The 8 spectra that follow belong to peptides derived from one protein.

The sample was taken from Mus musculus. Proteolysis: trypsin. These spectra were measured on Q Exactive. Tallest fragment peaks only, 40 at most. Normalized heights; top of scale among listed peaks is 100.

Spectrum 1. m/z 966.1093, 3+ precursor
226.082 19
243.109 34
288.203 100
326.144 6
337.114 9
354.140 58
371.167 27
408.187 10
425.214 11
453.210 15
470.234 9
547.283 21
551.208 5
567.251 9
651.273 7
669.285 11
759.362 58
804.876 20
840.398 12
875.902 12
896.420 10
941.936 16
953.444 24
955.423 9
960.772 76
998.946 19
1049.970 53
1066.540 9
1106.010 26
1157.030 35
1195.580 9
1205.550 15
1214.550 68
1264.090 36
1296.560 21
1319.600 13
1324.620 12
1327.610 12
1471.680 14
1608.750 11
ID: QNQVDTLTDMAAHFEEIGHPDSGDIR (prob. 0.99)
Ions assigned: 226.082 -> b2-NH3 | 243.109 -> b2 | 288.203 -> y2 | 354.140 -> b3-NH3 | 371.167 -> b3 | 453.210 -> b4-NH3 | 470.234 -> b4 | 547.283 -> y5 | 567.251 -> b5-H2O | 669.285 -> b6-NH3 | 759.362 -> y7 | 804.876 -> y14^2+ | 840.398 -> y15^2+ | 875.902 -> y16^2+ | 896.420 -> y8 | 953.444 -> y9 | 998.946 -> y18^2+ | 1106.010 -> y20^2+ | 1195.580 -> y11 | 1296.560 -> b24-NH3^2+ | 1324.620 -> y12 | 1327.610 -> y24^2+ | 1471.680 -> y13 | 1608.750 -> y14

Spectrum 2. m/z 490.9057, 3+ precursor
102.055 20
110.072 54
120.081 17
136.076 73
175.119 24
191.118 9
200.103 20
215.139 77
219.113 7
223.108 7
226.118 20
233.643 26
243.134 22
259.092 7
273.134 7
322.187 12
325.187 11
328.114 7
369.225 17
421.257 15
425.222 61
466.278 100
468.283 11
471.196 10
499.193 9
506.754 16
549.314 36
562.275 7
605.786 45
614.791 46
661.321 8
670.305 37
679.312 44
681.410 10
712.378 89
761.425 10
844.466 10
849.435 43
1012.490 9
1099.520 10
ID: LEESYHYQVFR (prob. 0.99)
Ions assigned: 102.055 -> immonium E | 110.072 -> immonium H | 120.081 -> immonium F | 136.076 -> immonium Y | 175.119 -> y1 | 215.139 -> a2 | 243.134 -> b2 | 259.092 -> int. EE | 322.187 -> y2 | 421.257 -> y3 | 425.222 -> y6^2+ | 506.754 -> y7^2+ | 549.314 -> y4 | 605.786 -> y9-H2O^2+ | 614.791 -> y9^2+ | 670.305 -> y10-H2O^2+ | 679.312 -> y10^2+ | 712.378 -> y5 | 849.435 -> y6

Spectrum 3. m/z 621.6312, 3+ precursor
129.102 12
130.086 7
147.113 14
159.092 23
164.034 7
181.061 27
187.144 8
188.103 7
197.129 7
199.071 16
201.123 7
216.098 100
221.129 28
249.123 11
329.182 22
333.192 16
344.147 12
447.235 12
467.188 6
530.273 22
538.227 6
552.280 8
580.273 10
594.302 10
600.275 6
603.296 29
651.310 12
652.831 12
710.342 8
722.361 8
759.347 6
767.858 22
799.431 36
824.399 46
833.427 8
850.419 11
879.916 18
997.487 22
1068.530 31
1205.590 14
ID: SQLDDVHAFQQFNWK (prob. 0.99)
Ions assigned: 129.102 -> y1-H2O | 130.086 -> y1-NH3 | 147.113 -> y1 | 159.092 -> immonium W | 188.103 -> a2 | 199.071 -> b2-NH3 | 216.098 -> b2 | 329.182 -> b3 | 333.192 -> y2 | 344.147 -> int. LDD | 447.235 -> y3 | 467.188 -> int. DDVH | 594.302 -> y4 | 603.296 -> y9^2+ | 652.831 -> y10^2+ | 710.342 -> y11^2+ | 722.361 -> y5 | 759.347 -> y12-NH3^2+ | 767.858 -> y12^2+ | 824.399 -> y13^2+ | 850.419 -> y6 | 879.916 -> y14-NH3^2+ | 997.487 -> y7 | 1068.530 -> y8 | 1205.590 -> y9

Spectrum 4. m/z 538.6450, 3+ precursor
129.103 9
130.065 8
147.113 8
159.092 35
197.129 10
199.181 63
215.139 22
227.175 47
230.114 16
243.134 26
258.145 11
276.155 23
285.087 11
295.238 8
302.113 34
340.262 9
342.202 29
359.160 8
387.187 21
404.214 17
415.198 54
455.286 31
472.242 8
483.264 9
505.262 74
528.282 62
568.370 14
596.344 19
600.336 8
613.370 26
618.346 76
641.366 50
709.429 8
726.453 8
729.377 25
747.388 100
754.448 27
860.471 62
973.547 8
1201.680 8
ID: LLWDLLLELTQEK (prob. 0.99)
Ions assigned: 129.103 -> y1-H2O | 147.113 -> y1 | 159.092 -> immonium W | 197.129 -> int. LT-H2O | 199.181 -> a2 | 215.139 -> int. LT | 227.175 -> b2 | 230.114 -> int. TQ | 243.134 -> int. LE | 258.145 -> y2-H2O | 276.155 -> y2 | 302.113 -> int. WD | 340.262 -> int. LLL | 342.202 -> int. DLL | 387.187 -> y3-NH3 | 404.214 -> y3 | 415.198 -> int. LWD | 455.286 -> int. DLLL | 472.242 -> int. ELTQ | 505.262 -> y4 | 528.282 -> b4 | 600.336 -> y5-H2O | 613.370 -> a5 | 618.346 -> y5 | 641.366 -> b5 | 726.453 -> a6 | 729.377 -> y6-H2O | 747.388 -> y6 | 754.448 -> b6 | 860.471 -> y7

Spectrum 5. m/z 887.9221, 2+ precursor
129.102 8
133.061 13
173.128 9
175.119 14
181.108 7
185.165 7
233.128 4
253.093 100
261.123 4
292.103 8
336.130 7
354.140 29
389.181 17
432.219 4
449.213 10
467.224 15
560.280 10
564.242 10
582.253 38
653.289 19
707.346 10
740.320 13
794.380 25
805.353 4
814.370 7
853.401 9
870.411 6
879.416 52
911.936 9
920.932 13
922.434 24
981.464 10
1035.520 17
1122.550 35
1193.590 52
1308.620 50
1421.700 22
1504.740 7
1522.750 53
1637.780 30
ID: HDTLDASLQSFQQER (prob. 0.99)
Ions assigned: 175.119 -> y1 | 253.093 -> b2 | 336.130 -> b3-H2O | 354.140 -> b3 | 432.219 -> y3 | 449.213 -> b4-H2O | 467.224 -> b4 | 560.280 -> y4 | 564.242 -> b5-H2O | 582.253 -> b5 | 653.289 -> b6 | 707.346 -> y5 | 740.320 -> b7 | 794.380 -> y6 | 853.401 -> b8 | 922.434 -> y7 | 981.464 -> b9 | 1035.520 -> y8 | 1122.550 -> y9 | 1193.590 -> y10 | 1308.620 -> y11 | 1421.700 -> y12 | 1504.740 -> y13-H2O | 1522.750 -> y13 | 1637.780 -> y14

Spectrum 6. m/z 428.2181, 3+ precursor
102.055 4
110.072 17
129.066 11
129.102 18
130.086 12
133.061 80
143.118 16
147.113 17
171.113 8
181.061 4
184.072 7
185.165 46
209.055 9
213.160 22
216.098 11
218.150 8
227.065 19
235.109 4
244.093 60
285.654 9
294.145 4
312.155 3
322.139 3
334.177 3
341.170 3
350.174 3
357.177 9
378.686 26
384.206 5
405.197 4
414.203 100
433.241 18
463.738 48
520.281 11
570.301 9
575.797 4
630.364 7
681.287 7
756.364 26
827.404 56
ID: DQLVAGEHSQAK (prob. 0.99)
Ions assigned: 102.055 -> immonium E | 110.072 -> immonium H | 129.066 -> int. AG | 129.102 -> y1-H2O | 130.086 -> y1-NH3 | 143.118 -> int. VA-CO | 147.113 -> y1 | 171.113 -> int. VA | 185.165 -> int. LV-CO | 213.160 -> int. LV | 216.098 -> a2 | 218.150 -> y2 | 227.065 -> b2-NH3 | 244.093 -> b2 | 285.654 -> y5^2+ | 341.170 -> y6-H2O^2+ | 350.174 -> y6^2+ | 357.177 -> b3 | 378.686 -> y7^2+ | 405.197 -> y8-H2O^2+ | 414.203 -> y8^2+ | 433.241 -> y4 | 463.738 -> y9^2+ | 520.281 -> y10^2+ | 570.301 -> y5 | 575.797 -> y11-NH3^2+ | 756.364 -> y7 | 827.404 -> y8

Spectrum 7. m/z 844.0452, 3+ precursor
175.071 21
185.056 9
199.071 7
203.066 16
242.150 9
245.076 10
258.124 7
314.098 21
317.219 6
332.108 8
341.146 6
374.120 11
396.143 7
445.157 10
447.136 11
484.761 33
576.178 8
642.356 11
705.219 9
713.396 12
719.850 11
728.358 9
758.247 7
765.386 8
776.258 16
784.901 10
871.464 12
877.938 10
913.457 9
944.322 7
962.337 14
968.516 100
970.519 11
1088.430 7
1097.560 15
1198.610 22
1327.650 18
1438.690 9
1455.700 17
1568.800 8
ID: DSEDEEAWIQETEPSAASTHLGK (prob. 0.99)
Ions assigned: 175.071 -> a2 | 185.056 -> b2-H2O | 203.066 -> b2 | 242.150 -> int. IQ | 245.076 -> int. ED | 258.124 -> int. AW | 314.098 -> b3-H2O | 317.219 -> y3 | 332.108 -> b3 | 374.120 -> int. EDE | 445.157 -> int. DEEA | 447.136 -> b4 | 484.761 -> y10^2+ | 576.178 -> b5 | 642.356 -> y6 | 705.219 -> b6 | 713.396 -> y7 | 719.850 -> y14-NH3^2+ | 728.358 -> y14^2+ | 758.247 -> b7-H2O | 776.258 -> b7 | 784.901 -> y15^2+ | 871.464 -> y9 | 877.938 -> y16^2+ | 913.457 -> y17^2+ | 944.322 -> b8-H2O | 962.337 -> b8 | 968.516 -> y10 | 1097.560 -> y11 | 1198.610 -> y12 | 1327.650 -> y13 | 1438.690 -> y14-NH3 | 1455.700 -> y14 | 1568.800 -> y15

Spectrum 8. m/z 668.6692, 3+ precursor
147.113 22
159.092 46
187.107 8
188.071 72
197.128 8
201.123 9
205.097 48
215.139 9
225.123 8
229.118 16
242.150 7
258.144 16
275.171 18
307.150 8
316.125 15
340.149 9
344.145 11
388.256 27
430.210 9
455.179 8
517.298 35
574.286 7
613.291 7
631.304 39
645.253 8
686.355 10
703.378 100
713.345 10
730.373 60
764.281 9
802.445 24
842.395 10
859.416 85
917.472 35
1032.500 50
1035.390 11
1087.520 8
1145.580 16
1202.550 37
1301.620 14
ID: KTENTGVELDDVWELQK (prob. 0.99)
Ions assigned: 147.113 -> y1 | 159.092 -> immonium W | 201.123 -> int. VE-CO | 229.118 -> int. VE | 242.150 -> int. LQ | 258.144 -> y2-NH3 | 275.171 -> y2 | 307.150 -> b6-H2O^2+ | 344.145 -> int. LDD | 388.256 -> y3 | 430.210 -> b8^2+ | 517.298 -> y4 | 574.286 -> b5 | 613.291 -> b6-H2O | 631.304 -> b6 | 686.355 -> y5-NH3 | 703.378 -> y5 | 713.345 -> b7-NH3 | 730.373 -> b7 | 802.445 -> y6 | 842.395 -> b8-NH3 | 859.416 -> b8 | 917.472 -> y7 | 1032.500 -> y8 | 1087.520 -> b10 | 1145.580 -> y9 | 1202.550 -> b11 | 1301.620 -> b12

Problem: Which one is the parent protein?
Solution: Spectrin alpha chain, erythrocytic 1 (Spta1, P08032).